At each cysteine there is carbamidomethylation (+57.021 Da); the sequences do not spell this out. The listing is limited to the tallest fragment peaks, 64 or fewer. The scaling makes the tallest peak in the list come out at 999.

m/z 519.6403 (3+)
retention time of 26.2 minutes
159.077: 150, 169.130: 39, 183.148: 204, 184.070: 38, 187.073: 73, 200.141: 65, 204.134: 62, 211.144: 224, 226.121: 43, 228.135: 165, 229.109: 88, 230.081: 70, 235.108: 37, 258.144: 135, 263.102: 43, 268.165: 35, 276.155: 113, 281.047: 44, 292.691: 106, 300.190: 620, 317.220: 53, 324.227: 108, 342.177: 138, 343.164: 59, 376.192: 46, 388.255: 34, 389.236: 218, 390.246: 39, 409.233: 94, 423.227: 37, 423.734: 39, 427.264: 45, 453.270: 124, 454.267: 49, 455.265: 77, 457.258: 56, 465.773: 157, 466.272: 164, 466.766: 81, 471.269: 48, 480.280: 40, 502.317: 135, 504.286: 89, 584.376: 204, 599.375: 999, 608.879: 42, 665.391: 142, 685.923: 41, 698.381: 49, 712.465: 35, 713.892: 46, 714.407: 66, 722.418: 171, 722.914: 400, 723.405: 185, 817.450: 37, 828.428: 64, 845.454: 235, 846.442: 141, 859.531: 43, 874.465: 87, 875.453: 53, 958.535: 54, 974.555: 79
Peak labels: y2+ +EK = 276.155 | y3+ +L = 389.236 | y4+ +L = 502.317 | y5+ +P = 599.375 | y5++ = 300.190 | y6+ +L = 712.465 | y7+ +F = 859.531 | y8+ +D = 974.555 | y11++ +NLK = 665.391 | y12++ +N = 722.418 | b2+ +IN = 228.135 | b3+ +N = 342.177 | b4+ +L = 455.265 | b6+ +KD = 698.381 | b7+ +F = 845.454 | b7++ = 423.227 | b8+ +L = 958.535 | y2-H2O+ = 258.144 | y12-NH3++ = 713.892 | b7-NH3+ = 828.428 | a2+ = 200.141 | a4+ = 427.264 | a7+ = 817.450 | LP-CO internal = 183.148 | LP internal = 211.144 | DF-CO internal = 235.108 | DF internal = 263.102 | LPL internal = 324.227 | PLLE internal = 453.270
Assignment: INNLKDFLPLLEK 0.99
Mods: none
Molecular formula: C73H121N17O20
Precursor mass error: +1.1 ppm
Share of listed intensity explained: 60%
Bonds covered: 11 of 12
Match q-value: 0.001
Protein's organism: Akkermansia muciniphila
Order not shown by the fragments: E12-K13

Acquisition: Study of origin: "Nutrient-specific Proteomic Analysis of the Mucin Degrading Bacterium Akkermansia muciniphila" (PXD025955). The analysed material came from Akkermansia muciniphila ATCC BAA-835. The study builds a proteomic database of the mucin-degrading gut bacterium Akkermansia muciniphila ATCC BAA-835 grown in different nutrient conditions, from defined to complex media. Whole-cell proteomes were compared across growth media to describe energy metabolism, fermentation and mucin-degrading enzymes. The sample: strain: ATCC BAA-835; material: whole cells. Digest: trypsin.